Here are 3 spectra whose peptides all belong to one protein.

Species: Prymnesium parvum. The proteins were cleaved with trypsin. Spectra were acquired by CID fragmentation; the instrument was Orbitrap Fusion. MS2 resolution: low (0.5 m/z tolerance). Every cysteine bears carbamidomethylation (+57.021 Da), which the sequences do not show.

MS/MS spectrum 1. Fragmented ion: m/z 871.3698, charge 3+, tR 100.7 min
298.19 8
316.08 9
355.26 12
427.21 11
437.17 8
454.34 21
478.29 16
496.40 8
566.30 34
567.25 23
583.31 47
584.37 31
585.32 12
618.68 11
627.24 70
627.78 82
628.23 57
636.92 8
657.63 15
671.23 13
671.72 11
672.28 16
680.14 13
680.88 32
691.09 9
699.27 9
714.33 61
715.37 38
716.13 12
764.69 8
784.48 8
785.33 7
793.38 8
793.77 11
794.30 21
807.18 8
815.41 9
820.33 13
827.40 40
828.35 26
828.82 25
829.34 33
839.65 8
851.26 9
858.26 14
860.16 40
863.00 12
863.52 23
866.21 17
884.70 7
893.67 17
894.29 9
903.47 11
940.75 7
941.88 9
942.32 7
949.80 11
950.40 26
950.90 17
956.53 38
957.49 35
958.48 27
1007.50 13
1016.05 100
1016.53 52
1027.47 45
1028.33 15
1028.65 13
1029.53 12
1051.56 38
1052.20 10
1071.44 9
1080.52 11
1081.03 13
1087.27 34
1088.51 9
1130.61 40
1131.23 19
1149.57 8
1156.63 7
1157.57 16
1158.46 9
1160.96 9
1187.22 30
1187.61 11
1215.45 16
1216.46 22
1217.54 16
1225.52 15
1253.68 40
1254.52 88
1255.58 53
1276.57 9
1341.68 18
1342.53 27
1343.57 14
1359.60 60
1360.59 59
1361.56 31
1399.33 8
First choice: WEYNHQVEEGSPEAEIMECFK
Chance of being right: 99%
Assignments:
298.19: b2-H2O
316.08: b2
437.17: y3-NH3
454.34: y3
566.30: y4-NH3
583.31: y4
627.24: y10++
636.92: b10++
699.27: y12++
714.33: y5
784.48: b13-H2O++
793.38: b13++
827.40: y6
829.34: b14++
884.70: b15-H2O++
893.67: b15++
941.88: y16++
956.53: y7
1027.47: y8
1028.33: y8 iso1
1156.63: y9
1253.68: y10
1359.60: b11
1360.59: b11 iso1

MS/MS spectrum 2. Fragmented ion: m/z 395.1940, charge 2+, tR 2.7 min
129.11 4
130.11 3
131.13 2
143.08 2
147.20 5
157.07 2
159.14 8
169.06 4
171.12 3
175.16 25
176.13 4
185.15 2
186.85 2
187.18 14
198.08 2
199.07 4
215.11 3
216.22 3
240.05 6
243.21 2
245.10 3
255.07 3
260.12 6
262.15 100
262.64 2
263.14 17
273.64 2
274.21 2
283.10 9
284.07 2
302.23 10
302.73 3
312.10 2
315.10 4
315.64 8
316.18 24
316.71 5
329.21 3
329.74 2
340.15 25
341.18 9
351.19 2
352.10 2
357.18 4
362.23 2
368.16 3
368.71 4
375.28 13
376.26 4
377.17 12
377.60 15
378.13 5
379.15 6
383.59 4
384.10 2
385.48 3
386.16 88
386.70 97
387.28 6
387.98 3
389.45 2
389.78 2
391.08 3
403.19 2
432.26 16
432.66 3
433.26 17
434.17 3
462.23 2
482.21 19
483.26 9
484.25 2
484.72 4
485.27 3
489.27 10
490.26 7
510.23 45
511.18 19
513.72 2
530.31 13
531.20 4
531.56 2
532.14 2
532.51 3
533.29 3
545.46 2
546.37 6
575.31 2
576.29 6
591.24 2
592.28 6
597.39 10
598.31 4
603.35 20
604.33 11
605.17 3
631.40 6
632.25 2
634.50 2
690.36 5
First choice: EGGGGGISR
Chance of being right: 99%
Assignments:
159.14: a2
169.06: b2-H2O
175.16: y1
187.18: b2
262.15: y2
283.10: b4-H2O
302.23: y7++
340.15: b5-H2O
375.28: y3
376.26: y3 iso1
386.16: prec-H2O++
432.26: y4
489.27: y5
510.23: b7-H2O
511.18: b7-H2O iso1
546.37: y6
603.35: y7

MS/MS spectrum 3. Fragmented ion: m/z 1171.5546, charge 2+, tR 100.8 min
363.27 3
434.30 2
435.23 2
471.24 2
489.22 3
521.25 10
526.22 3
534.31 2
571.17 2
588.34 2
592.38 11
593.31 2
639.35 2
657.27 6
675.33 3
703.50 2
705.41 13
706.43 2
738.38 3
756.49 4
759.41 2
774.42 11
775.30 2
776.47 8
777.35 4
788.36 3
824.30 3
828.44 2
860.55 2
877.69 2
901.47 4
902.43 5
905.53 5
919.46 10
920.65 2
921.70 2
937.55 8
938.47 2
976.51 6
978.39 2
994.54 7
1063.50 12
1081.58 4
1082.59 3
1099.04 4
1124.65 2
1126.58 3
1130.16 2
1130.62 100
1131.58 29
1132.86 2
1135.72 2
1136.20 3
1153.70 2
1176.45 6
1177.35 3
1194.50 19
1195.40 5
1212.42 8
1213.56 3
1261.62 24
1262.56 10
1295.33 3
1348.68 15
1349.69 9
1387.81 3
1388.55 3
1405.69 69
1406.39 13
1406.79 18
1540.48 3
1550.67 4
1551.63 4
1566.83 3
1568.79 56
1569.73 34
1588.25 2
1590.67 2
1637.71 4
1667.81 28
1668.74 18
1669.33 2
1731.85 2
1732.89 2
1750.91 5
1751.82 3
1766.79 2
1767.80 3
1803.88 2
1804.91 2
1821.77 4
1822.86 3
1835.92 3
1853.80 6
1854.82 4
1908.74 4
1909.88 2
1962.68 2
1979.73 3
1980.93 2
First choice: AGCSLSVVYGSMPQEALASATSR
Chance of being right: 99%
Assignments:
363.27: y3
434.30: y4
471.24: b5-H2O
489.22: b5
521.25: y5
592.38: y6
593.31: y6 iso1
657.27: b7-H2O
675.33: b7
705.41: y7
706.43: y7 iso1
756.49: b8-H2O
759.41: y8-NH3
774.42: b8
775.30: b8 iso1
776.47: y8
777.35: y8 iso1
905.53: y9
919.46: b9-H2O
920.65: b9-H2O iso1
937.55: b9
938.47: b9 iso1
976.51: b10-H2O
994.54: b10
1063.50: b11-H2O
1081.58: b11
1082.59: b11 iso1
1130.62: y11
1131.58: y11 iso1
1136.20: y22++
1194.50: b12-H2O
1195.40: b12-H2O iso1
1212.42: b12
1213.56: b12 iso1
1261.62: y12
1262.56: y12 iso1
1348.68: y13
1349.69: y13 iso1
1405.69: y14
1550.67: y15-H2O
1551.63: y15-H2O iso1
1566.83: b15
1568.79: y15
1569.73: y15 iso1
1637.71: b16
1667.81: y16
1668.74: y16 iso1
1750.91: b17
1751.82: b17 iso1
1803.88: b18-H2O
1821.77: b18
1822.86: b18 iso1
1835.92: y18-H2O

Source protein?
coproporphyrinogen oxidase (AB1Y20_003871, A0AB34J8I0).

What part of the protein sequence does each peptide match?
EGGGGGISR (107-115), AGCSLSVVYGSMPQEALASATSR (126-148), WEYNHQVEEGSPEAEIMECFK (348-368).

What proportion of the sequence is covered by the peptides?
53 of 374 residues, which is 14%.